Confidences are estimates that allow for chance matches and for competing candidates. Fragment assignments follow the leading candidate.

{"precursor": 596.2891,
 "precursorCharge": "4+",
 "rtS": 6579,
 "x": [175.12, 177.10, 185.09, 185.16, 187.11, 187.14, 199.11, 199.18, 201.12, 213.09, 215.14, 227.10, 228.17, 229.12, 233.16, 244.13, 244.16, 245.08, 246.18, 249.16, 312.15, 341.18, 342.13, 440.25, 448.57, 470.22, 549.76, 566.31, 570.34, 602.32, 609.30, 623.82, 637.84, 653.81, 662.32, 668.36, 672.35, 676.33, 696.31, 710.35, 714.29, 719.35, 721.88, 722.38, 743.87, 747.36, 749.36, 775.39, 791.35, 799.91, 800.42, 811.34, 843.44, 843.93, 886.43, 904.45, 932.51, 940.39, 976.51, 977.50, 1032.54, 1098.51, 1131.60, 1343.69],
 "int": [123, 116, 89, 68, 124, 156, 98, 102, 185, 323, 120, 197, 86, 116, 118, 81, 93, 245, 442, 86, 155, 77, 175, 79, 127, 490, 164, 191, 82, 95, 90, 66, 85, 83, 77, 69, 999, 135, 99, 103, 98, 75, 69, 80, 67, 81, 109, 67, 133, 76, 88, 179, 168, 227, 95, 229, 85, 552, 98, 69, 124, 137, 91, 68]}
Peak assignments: 246.18 is y2+; 676.33 is y5+; 791.35 is y6+; 904.45 is y7+; 1032.54 is y8+; 1131.60 is y9+; 566.31 is y9++; 623.82 is y10++; 1343.69 is y11+; 672.35 is y11++; 448.57 is y11+++; 721.88 is y12++; 244.13 is b2+; 341.18 is b3+; 470.22 is b4+; 696.31 is b6+; 811.34 is b7+; 940.39 is b8+; 228.17 is y2-H2O+; 886.43 is y7-H2O+; 227.10 is b2-NH3+; 185.09 is int. DP-CO; 201.12 is int. EV-CO; 213.09 is int. DP; 229.12 is int. EV; 245.08 is int. ED; 312.15 is int. VPD; 342.13 is int. DPE; 440.25 is int. PDVK; 668.36 is int. PDVKLD; 722.38 is y12++ iso1
Match: KDPEPEDEVPDVKLDWEDVK
Assignment confidence: high
Modifications: none | Intensity explained: 64% | Bonds covered: 14 of 19 | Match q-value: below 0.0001 | Source protein: Small ribosomal subunit protein uS5m (MRPS5, P82675) | Order not fixed by the main ion series: K1-D2, P5-E6, W16-D18, V19-K20

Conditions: Organisms in this study: Homo sapiens and Mus musculus. Peptides were produced with trypsin as the protease. The mass spectrometer used for acquisition was Q Exactive.